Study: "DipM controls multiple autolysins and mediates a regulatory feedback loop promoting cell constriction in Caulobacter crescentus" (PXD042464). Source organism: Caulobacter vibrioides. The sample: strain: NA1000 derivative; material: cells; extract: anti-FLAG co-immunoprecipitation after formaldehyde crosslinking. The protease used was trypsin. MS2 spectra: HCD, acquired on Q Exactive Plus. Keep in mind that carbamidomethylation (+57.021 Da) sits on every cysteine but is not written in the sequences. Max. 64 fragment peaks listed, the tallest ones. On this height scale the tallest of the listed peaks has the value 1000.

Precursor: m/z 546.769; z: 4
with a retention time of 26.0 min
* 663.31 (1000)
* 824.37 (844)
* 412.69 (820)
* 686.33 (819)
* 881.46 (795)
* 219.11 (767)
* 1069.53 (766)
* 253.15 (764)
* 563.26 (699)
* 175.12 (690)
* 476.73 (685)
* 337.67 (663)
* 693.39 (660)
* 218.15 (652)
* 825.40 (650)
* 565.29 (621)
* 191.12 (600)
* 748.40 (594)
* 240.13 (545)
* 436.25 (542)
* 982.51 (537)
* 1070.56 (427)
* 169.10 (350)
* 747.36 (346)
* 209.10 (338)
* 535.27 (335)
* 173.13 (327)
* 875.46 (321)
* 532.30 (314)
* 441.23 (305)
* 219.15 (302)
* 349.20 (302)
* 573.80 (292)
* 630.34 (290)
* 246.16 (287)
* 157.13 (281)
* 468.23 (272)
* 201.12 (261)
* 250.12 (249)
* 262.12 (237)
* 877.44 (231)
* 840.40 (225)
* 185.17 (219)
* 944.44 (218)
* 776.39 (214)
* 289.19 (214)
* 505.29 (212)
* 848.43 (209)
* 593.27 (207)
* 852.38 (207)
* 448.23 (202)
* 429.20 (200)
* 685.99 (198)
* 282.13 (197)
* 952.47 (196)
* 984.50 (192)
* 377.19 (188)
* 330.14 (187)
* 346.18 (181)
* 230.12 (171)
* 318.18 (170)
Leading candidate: KPAAHADFNYSTGMKEFAAK (prob. 99%)
Modifications: none | Elemental formula: C98H146N26O29S | Calculated mass: 2183.0470 Da | Protein: Cytochrome c2 (CCNA_03030, A0A0H3CC26) | Position in protein: 106-125 | Precursor neutral mass: 2183.047 Da | Residues whose order the peaks leave open: P2-A3, A4-H5, A6-D7, F8-N9, G13-M14, A19-K20
Fragment ions:
| m/z | ion |
|---|---|
| 201.12 | y2-NH3 |
| 218.15 | y2 |
| 240.13 | internal-PAA |
| 253.15 | b5++ |
| 289.19 | y3 |
| 337.67 | b7-NH3++ |
| 346.18 | b7++ |
| 377.19 | internal-PAAH |
| 436.25 | y4 |
| 441.23 | y8++ |
| 448.23 | internal-PAAHA |
| 468.23 | b9-NH3++ |
| 476.73 | b9++ |
| 505.29 | b5 |
| 535.27 | y10++ |
| 563.26 | internal-PAAHAD |
| 565.29 | y5 |
| 593.27 | b11-NH3++ |
| 685.99 | y19+++ |
| 693.39 | y6 |
| 747.36 | y13++ |
| 840.40 | y15++ |
| 881.46 | y8 |
| 944.44 | y17++ |
| 952.47 | b9 |
| 982.51 | y9 |
| 1069.53 | y10 |